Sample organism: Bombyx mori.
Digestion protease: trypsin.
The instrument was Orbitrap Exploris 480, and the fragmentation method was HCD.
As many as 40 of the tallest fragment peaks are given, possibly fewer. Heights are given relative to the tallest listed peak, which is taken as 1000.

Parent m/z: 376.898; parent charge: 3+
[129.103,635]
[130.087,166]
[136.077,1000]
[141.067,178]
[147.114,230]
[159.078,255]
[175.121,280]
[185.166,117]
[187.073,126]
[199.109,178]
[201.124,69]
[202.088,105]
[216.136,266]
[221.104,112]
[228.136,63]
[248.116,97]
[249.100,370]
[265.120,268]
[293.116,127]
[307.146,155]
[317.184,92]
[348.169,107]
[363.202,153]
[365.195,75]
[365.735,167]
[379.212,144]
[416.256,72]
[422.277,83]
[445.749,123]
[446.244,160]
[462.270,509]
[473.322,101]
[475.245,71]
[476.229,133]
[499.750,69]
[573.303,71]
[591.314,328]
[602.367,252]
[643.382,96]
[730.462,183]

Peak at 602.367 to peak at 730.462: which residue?
The gap is 128.095, which matches lysine (K), residue mass 128.095.

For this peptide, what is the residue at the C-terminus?
Arginine, R.

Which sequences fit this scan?
1) GEVIKEAVKR, probability 99%

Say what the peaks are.
- a2, 159.078
- y1, 175.121
- b2, 187.073
- y6^2, 365.735
- y7^2, 422.277
- y4, 473.322
- y5, 602.367
- y6, 730.462

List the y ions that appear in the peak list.
y1, y4, y5, y6 and y7.